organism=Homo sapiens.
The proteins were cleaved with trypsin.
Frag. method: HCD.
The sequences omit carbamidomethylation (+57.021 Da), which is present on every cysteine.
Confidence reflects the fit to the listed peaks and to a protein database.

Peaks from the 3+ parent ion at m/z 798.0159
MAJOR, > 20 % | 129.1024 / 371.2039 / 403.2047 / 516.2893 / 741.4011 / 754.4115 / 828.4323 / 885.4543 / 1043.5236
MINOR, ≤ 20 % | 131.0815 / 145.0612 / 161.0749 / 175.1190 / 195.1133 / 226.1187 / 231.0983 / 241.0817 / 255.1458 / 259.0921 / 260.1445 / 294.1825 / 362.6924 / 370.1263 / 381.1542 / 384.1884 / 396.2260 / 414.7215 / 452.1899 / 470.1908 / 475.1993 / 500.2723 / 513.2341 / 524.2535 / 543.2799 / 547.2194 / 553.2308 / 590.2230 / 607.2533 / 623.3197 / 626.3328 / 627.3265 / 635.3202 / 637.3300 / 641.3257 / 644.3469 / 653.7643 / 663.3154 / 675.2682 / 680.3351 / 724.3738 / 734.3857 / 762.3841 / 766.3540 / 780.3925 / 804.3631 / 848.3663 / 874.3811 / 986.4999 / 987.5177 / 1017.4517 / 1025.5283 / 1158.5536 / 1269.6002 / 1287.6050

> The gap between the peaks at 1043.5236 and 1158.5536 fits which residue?
The match is aspartate (D): gap 115.0300, residue mass 115.0269.

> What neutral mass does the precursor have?
Mass (neutral) 2391.026 Da, computed as (m/z − 1.00728) × 3.

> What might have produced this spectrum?
(+43.01)-GMKDDKEEEEDGTGSPQLNNR
Confidence in the match: 99%

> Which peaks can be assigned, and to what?
145.0612 internal GS, 175.1190 y1, 226.1187 internal PQ, 231.0983 internal EE-CO, 241.0817 internal EE-H2O, 259.0921 internal EE, 260.1445 internal MK, 362.6924 y6-NH3++, 371.2039 y6++, 403.2047 y3, 414.7215 y7++, 475.1993 b4, 516.2893 y4, 553.2308 b9++, 590.2230 b5, 627.3265 y5-NH3, 644.3469 y5, 675.2682 b11++, 724.3738 y6-NH3, 741.4011 y6, 828.4323 y7, 885.4543 y8, 986.4999 y9, 1043.5236 y10, 1158.5536 y11, 1287.6050 y12

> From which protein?
Beta-arrestin-1 (ARRB1, P49407), residues 398 to 418.